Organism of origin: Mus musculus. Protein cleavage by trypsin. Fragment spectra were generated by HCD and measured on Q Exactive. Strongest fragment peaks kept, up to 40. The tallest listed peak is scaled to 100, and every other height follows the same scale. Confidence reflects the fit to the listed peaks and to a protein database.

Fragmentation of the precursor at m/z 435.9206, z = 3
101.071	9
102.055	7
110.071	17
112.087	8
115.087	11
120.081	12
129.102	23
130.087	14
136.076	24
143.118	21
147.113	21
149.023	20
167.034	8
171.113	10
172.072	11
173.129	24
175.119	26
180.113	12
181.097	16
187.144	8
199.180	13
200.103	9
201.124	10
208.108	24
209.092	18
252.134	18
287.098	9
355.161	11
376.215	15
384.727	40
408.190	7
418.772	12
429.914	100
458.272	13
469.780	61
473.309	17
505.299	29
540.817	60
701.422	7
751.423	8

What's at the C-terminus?
That is arginine (R).

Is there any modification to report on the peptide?
None.

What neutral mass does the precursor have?
M = (m/z − 1.00728) × 3 = 1304.740 Da.

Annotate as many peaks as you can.
y(1) +R at 175.119 | y(4) +PVS at 458.272 | y(7)(2+) +PGR at 384.727 | y(9)(2+) +GL at 469.780 | y(10)(2+) +A at 505.299 | y(11)(2+) +A at 540.817 | y(7)-17 at 751.423 | y(7)-17(2+) at 376.215 | b(2)-18 at 208.108 | b(2)-17 at 209.092 | b(5)-17 at 408.190 | a(1) at 101.071 | prec-18(3+) at 429.914 | internal-GL-28 at 143.118 | internal-GL at 171.113 | internal-AAG at 200.103 | imm R-17 at 112.087

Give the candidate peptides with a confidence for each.
1. QPAAGLPGRPVSR (very strong)